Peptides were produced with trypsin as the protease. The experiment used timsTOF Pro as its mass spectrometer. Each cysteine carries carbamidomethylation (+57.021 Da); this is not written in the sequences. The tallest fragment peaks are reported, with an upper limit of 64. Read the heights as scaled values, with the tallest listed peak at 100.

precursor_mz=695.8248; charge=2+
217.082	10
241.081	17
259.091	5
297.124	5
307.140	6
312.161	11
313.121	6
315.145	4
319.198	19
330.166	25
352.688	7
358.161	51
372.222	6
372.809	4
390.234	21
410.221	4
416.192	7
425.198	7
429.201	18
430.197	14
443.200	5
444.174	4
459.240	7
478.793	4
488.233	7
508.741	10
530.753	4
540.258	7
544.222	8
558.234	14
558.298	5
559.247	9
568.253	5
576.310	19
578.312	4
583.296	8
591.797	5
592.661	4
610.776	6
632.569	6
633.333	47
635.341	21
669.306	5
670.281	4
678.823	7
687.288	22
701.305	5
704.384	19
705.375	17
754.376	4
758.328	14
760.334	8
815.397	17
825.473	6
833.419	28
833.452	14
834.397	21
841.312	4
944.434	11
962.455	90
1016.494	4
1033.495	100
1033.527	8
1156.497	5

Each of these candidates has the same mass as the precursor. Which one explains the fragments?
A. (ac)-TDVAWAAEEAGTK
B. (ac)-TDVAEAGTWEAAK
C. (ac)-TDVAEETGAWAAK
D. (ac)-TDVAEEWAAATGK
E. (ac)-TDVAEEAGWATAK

Choice E, (ac)-TDVAEEAGWATAK. Matched ions (b and y): 5 for A, 7 for B, 10 for C, 10 for D and 15 for E.

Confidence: 0.99
Annotated peaks: b2-H2O = 241.08; b2 = 259.09; internal-AGW = 315.15; y3 = 319.20; a3 = 330.17; y7^2 = 352.69; b3 = 358.16; y4-H2O = 372.22; y4 = 390.23; internal-GWAT = 416.19; b4 = 429.20; y10-NH3^2 = 508.74; b5 = 558.23; y5-H2O = 558.30; y5 = 576.31; y6 = 633.33; b6 = 687.29; y7 = 704.38; b7 = 758.33; y8-H2O = 815.40; y8 = 833.42; y9-H2O = 944.43; y9 = 962.46; y10 = 1033.50